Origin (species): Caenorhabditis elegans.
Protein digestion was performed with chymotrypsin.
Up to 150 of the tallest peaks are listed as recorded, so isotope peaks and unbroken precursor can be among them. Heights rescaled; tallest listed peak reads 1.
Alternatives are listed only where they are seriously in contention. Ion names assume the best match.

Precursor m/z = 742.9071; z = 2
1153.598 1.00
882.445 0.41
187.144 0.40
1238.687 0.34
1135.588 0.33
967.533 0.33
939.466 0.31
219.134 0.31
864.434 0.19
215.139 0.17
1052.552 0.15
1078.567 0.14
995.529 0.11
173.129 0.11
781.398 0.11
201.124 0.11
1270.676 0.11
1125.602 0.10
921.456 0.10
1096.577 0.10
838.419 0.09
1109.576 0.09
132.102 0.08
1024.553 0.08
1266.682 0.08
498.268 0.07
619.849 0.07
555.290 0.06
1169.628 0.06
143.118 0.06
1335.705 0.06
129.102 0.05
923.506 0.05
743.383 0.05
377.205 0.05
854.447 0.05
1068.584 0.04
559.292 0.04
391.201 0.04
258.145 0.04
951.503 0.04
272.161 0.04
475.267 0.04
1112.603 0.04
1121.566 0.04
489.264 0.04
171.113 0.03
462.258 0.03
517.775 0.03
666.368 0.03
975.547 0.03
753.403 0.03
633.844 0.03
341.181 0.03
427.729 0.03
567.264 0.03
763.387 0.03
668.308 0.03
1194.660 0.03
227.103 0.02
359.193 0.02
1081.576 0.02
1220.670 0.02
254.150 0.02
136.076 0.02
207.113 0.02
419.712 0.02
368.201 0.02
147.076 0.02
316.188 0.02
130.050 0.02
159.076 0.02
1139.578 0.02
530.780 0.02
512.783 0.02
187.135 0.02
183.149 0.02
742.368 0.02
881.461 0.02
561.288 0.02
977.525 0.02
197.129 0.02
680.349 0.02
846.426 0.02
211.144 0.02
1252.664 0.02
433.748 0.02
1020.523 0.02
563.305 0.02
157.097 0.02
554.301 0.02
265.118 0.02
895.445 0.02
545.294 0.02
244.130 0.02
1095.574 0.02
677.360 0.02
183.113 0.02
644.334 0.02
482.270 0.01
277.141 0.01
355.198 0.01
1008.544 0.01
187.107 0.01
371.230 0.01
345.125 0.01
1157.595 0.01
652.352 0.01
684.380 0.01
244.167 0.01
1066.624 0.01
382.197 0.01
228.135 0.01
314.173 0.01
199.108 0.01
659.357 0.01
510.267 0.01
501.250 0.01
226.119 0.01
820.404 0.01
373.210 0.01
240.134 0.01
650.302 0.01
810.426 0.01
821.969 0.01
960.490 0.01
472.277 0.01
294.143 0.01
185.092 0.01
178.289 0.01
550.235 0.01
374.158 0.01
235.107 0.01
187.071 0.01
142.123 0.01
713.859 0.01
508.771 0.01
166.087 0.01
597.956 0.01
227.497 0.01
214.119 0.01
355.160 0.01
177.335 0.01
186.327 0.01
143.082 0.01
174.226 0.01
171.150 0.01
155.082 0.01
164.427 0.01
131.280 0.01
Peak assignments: 132.102 = y1 +L | 219.134 = y2 +S | 975.547 = y9 | 1112.603 = y10 +H | 1169.628 = y11 +G | 1270.676 = y12 +T | 215.139 = b2 +TL | 316.188 = b3 +T | 373.210 = b4 +G | 510.267 = b5 +H | 666.368 = b6 +R | 781.398 = b7 +D | 391.201 = b7++ | 882.445 = b8 +T | 995.529 = b9 +I | 498.268 = b9++ | 1096.577 = b10 +T | 1153.598 = b11 +G | 1266.682 = b12 +I | 633.844 = b12++ | 677.360 = b13++ +S | 201.124 = y2-H2O | 371.230 = y4-H2O | 472.277 = y5-H2O | 1095.574 = y10-NH3 | 1252.664 = y12-H2O | 197.129 = b2-H2O | 355.198 = b4-H2O | 763.387 = b7-H2O | 382.197 = b7-H2O++ | 864.434 = b8-H2O | 977.525 = b9-H2O | 489.264 = b9-H2O++ | 1078.567 = b10-H2O | 1135.588 = b11-H2O | 1335.705 = b13-H2O | 187.144 = a2 | 482.270 = a5 | 753.403 = a7 | 854.447 = a8 | 967.533 = a9 | 1068.584 = a10 | 1125.602 = a11 | 1238.687 = a12 | 143.118 = internal GI-CO | 159.076 = internal TG | 171.113 = internal GI | 240.134 = internal GIS-H2O | 254.150 = internal LTG-H2O | 258.145 = internal GIS | 272.161 = internal LTG | 359.193 = internal TGIS
Possible peptides:
* TLTGHRDTITGISL, very high, 99%
PTMs: none | Elemental formula: C63H109N19O22 | Error: +0.1 ppm | Explained intensity: 67% | Neutral mass: 1483.800 Da | Order taken from the database: T1-L2